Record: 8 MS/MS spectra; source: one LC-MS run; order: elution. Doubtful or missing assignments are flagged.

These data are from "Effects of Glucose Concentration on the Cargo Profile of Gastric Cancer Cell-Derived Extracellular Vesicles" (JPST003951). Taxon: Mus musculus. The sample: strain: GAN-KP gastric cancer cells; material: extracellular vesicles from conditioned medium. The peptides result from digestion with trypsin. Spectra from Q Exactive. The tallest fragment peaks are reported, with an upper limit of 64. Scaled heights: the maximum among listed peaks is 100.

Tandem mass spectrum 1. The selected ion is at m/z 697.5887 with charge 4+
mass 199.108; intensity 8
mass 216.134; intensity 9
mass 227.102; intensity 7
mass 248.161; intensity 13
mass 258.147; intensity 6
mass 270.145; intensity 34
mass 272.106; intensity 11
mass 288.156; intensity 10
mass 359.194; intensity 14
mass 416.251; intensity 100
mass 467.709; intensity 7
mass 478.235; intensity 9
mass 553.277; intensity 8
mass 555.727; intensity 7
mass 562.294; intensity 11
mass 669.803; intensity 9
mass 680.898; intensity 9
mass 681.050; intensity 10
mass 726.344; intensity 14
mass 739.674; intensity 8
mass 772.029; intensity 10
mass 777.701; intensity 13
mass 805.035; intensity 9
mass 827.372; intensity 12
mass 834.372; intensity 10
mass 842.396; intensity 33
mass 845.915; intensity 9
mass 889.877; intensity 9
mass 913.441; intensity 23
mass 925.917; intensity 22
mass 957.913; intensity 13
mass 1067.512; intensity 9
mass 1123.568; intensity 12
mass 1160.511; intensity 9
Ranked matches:
- STVAVNM[Oxidation]SDLGSQPREDREPADPATK | 0.60
- other | 0.40
Fragment ions:
- 248.161: y2
- 416.251: y4
- 288.156: b3
- 359.194: b4
- 270.145: b3-H2O
- 1160.511: b12-H2O
- 258.147: LGS internal

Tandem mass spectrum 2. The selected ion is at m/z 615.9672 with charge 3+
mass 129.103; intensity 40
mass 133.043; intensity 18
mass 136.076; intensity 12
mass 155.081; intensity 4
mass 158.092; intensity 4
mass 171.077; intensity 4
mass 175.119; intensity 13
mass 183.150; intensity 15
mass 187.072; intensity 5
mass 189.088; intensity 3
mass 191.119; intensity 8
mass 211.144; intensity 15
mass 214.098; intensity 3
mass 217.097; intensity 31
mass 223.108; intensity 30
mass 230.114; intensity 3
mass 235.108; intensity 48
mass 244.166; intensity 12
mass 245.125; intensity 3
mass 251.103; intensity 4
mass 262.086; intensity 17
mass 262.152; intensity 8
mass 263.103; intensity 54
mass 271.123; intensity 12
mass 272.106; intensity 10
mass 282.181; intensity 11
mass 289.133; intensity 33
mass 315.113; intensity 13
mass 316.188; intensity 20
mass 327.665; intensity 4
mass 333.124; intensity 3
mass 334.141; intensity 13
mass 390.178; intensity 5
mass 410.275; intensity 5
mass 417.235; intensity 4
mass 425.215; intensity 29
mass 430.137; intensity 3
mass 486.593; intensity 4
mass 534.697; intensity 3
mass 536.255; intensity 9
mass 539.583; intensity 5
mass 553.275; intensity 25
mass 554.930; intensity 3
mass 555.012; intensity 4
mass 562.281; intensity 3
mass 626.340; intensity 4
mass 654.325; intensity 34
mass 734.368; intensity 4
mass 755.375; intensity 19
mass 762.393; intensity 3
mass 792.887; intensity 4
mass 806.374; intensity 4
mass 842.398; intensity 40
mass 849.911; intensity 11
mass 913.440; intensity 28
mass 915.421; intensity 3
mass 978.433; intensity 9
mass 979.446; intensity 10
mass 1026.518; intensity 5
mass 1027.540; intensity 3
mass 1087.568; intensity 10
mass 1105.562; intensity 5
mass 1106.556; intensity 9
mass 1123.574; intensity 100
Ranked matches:
- FDATC[Carbamidomethyl]KPLASTTQYSR | 0.99
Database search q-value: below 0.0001 | Species: Mus musculus | Order not fixed by the main ion series: T4-C5
Fragment ions:
- 175.119: y1
- 262.152: y2
- 425.215: y3
- 553.275: y4
- 654.325: y5
- 327.665: y5++
- 755.375: y6
- 842.398: y7
- 913.440: y8
- 1026.518: y9
- 1123.574: y10
- 626.340: y11++
- 849.911: y15++
- 263.103: b2
- 334.141: b3
- 158.092: y1-NH3
- 245.125: y2-NH3
- 536.255: y4-NH3
- 1105.562: y10-H2O
- 1106.556: y10-NH3
- 235.108: a2
- 171.077: ST-H2O internal
- 183.150: PL-CO internal
- 187.072: DA internal
- 189.088: ST internal
- 211.144: PL internal
- 223.108: YS-CO internal
- 230.114: TQ internal
- 251.103: YS internal
- 262.086: TC[Carbamidomethyl] internal
- 282.181: PLA internal
- 289.133: C[Carbamidomethyl]K internal
- 315.113: ATC[Carbamidomethyl]-H2O internal
- 333.124: ATC[Carbamidomethyl] internal
- 410.275: KPLA internal
- 133.043: imm(C(cam))
- 136.076: imm(Y)

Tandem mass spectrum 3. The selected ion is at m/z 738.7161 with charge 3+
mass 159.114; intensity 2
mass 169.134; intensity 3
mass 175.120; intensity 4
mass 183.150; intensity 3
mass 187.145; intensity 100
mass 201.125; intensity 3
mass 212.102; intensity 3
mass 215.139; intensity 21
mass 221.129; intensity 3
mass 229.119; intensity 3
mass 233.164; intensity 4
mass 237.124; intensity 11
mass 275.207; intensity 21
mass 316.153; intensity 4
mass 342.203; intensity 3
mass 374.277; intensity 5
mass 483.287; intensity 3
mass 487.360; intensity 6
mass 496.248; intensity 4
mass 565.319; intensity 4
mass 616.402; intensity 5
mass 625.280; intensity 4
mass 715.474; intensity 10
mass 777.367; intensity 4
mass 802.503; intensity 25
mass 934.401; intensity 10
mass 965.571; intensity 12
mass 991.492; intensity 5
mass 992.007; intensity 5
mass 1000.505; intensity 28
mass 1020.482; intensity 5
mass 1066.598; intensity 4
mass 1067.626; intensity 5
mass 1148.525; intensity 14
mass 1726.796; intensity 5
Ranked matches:
- TLDSDRSPFETYSVELVKK | 0.99
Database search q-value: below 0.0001 | Species: Mus musculus | Order not fixed by the main ion series: T1-L2, D3-E10
Fragment ions:
- 275.207: y2
- 374.277: y3
- 487.360: y4
- 616.402: y5
- 715.474: y6
- 802.503: y7
- 965.571: y8
- 483.287: y8++
- 1000.505: y17++
- 215.139: b2
- 1148.525: b10
- 625.280: b11++
- 991.492: y17-H2O++
- 187.145: a2
- 201.125: LD-CO internal
- 229.119: LD internal
- 316.153: LDS internal
- 342.203: VEL internal

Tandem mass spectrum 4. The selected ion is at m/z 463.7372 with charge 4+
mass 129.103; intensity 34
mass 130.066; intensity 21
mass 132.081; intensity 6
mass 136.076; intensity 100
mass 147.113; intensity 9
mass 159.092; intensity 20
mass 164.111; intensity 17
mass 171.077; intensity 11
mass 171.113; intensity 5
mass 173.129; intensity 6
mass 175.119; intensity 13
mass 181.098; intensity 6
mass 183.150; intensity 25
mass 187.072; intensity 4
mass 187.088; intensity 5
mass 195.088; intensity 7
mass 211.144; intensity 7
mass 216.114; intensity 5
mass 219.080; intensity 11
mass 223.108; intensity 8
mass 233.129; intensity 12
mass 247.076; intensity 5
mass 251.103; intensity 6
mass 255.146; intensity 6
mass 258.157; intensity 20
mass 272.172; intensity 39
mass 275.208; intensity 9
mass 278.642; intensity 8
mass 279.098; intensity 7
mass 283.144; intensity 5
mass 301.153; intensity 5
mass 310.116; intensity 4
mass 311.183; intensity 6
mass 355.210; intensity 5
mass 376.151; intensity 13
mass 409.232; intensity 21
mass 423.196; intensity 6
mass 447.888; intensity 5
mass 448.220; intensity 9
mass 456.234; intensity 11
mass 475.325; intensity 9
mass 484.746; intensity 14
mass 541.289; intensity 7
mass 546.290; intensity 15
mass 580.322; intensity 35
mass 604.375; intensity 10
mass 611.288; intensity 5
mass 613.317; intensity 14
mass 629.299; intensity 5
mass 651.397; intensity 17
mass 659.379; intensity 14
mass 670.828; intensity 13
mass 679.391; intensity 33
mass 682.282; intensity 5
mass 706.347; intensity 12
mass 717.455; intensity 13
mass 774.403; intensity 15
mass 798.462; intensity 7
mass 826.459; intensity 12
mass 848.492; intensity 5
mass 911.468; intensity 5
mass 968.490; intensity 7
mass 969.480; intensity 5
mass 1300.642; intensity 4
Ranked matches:
- YKSYSPYDMLESIKK | 0.99
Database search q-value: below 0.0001 | Species: Mus musculus | Order not fixed by the main ion series: Y1-S5, P6-D8, S12-I13
Fragment ions:
- 147.113: y1
- 275.208: y2
- 475.325: y4
- 604.375: y5
- 717.455: y6
- 848.492: y7
- 629.299: b5
- 129.103: y1-H2O
- 181.098: b3-H2O++
- 611.288: b5-H2O
- 376.151: PYD internal
- 136.076: imm(Y)

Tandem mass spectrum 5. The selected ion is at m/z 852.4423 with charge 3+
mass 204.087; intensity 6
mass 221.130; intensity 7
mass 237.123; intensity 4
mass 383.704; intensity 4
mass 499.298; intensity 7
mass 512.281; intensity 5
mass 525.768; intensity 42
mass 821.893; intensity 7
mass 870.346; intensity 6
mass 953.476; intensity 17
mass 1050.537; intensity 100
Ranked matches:
- ALDREEQSEISLTLTALDGGSPPR | 0.60
- other | 0.40
Fragment ions:
- 1050.537: b20++
- 953.476: y10-NH3

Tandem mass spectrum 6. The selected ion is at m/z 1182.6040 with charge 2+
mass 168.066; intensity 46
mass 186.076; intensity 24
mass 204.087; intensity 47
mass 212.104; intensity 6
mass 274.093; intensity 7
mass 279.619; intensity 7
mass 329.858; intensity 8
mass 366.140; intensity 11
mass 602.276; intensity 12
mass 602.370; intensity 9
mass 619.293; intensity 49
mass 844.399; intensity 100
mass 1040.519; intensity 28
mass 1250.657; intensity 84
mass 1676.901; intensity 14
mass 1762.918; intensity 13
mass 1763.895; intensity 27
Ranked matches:
- SESAQVSPNTIPLPVPQPNTC[Carbamidomethyl]K | 0.60
- other | 0.40
Fragment ions:
- 619.293: y5
- 844.399: y7
- 1040.519: y9
- 1250.657: y11
- 1762.918: y16
- 602.276: b6
- 212.104: PN internal

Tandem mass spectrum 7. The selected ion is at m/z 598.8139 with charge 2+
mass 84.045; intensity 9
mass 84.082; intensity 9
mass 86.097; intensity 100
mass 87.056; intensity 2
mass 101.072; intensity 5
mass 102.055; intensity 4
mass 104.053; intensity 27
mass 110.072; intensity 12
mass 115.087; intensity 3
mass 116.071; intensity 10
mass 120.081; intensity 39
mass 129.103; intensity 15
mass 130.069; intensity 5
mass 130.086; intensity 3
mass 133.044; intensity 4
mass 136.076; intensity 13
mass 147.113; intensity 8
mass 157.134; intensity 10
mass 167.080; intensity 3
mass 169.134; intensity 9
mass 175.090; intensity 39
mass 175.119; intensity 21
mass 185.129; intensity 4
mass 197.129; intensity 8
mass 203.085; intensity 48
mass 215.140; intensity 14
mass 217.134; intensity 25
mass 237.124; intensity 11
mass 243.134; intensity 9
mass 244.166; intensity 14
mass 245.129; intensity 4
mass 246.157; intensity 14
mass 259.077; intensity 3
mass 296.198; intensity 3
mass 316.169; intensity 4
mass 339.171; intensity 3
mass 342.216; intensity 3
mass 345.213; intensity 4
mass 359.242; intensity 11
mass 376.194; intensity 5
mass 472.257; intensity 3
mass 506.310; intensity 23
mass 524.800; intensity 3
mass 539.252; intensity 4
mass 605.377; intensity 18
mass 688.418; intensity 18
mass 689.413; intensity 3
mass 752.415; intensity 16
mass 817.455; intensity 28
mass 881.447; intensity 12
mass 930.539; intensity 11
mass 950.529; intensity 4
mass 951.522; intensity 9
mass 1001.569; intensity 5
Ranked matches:
- MALEM[Oxidation]VFLAR | 0.99
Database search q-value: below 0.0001 | Species: Mus musculus | Order not fixed by the main ion series: M1-A2
Fragment ions:
- 175.119: y1
- 246.157: y2
- 359.242: y3
- 506.310: y4
- 605.377: y5
- 752.415: y6
- 881.447: y7
- 203.085: b2
- 316.169: b3
- 342.216: y3-NH3
- 688.418: y6-CH4SO
- 817.455: y7-CH4SO
- 930.539: y8-CH4SO
- 175.090: a2
- 157.134: AL-CO internal
- 185.129: AL internal
- 215.140: LE-CO internal
- 243.134: LE internal
- 84.045: imm(E-H2O)
- 86.097: imm(L/I)
- 102.055: imm(E)
- 104.053: imm(M)
- 120.081: imm(F)

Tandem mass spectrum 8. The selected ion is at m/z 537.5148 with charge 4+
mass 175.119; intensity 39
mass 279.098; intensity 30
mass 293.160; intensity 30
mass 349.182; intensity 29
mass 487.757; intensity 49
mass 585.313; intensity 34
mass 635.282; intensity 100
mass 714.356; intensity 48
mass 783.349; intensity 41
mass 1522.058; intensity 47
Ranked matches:
- ESRFDFIYDLFEHVSSR | 0.90
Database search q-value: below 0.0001 | Species: Mus musculus | Order not fixed by the main ion series: E1-D5, F6-D9, L10-F11, H13-V14
Fragment ions:
- 175.119: y1
- 349.182: y3
- 585.313: y5
- 293.160: y5++
- 714.356: y6
- 487.757: y8++
- 635.282: b5
- 279.098: YD internal